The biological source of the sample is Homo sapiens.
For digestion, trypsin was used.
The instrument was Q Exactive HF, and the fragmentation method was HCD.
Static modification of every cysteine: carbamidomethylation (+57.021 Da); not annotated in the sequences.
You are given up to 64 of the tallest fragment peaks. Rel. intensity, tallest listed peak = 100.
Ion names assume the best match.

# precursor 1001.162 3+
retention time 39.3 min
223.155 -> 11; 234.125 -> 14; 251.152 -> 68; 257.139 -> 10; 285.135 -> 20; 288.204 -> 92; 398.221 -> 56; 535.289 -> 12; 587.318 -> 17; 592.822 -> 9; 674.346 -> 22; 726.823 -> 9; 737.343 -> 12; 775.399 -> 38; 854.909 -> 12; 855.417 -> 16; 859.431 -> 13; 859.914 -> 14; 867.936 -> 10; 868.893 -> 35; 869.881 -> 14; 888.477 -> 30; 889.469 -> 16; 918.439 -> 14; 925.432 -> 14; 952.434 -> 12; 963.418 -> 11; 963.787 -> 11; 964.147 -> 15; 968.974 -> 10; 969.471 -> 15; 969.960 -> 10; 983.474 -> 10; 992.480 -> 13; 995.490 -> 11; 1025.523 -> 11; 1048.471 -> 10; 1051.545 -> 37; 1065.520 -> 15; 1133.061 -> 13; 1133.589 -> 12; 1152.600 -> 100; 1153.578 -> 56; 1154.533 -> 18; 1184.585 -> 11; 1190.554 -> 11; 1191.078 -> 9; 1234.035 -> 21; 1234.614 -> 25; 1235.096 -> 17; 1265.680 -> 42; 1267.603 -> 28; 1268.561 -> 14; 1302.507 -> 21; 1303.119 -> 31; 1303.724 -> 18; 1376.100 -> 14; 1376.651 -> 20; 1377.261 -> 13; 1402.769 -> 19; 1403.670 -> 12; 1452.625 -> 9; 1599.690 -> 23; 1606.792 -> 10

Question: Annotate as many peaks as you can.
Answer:
288.204 → y2+ +LR
587.318 → y5+ +PSD
674.346 → y6+ +S
775.399 → y7+ +T
888.477 → y8+ +L
1051.545 → y9+ +Y
1152.600 → y10+ +T
1265.680 → y11+ +I
1606.792 → y14+ +GFH
867.936 → y15++ +Q
968.974 → y17++ +SD
1025.523 → y18++ +I
1133.061 → y20++ +SQ
1190.554 → y21++ +D
251.152 → b2+ +IH
398.221 → b3+ +F
737.343 → b6+ +HSD
952.434 → b8+ +SQ
1065.520 → b9+ +I
1452.625 → b13+
726.823 → b13++
1599.690 → b14+ +F
868.893 → b15++ +H
925.432 → b16++ +I
859.431 → y15-NH3++
1048.471 → b9-NH3+
223.155 → a2+
995.490 → prec-NH3+++
257.139 → HF-CO internal
285.135 → HF internal
969.471 → y17++ M+1

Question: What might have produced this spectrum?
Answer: IHFHSDSQISDQGFHITYLTSPSDLR
How sure: almost certain

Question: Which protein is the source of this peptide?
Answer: Cubilin (CUBN, O60494), residues 682 to 707.

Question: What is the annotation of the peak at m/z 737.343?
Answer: The peak at m/z 737.343 is the ion b6+, which here means the first 6 residues (IHFHSD), charge 1+.

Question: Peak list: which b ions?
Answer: b2, b3, b6, b8, b9, b13, b14, b15 and b16.

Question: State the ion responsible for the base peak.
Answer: m/z 1152.600 is assigned as y10+, that is, the last 10 residues (TYLTSPSDLR), charge 1+.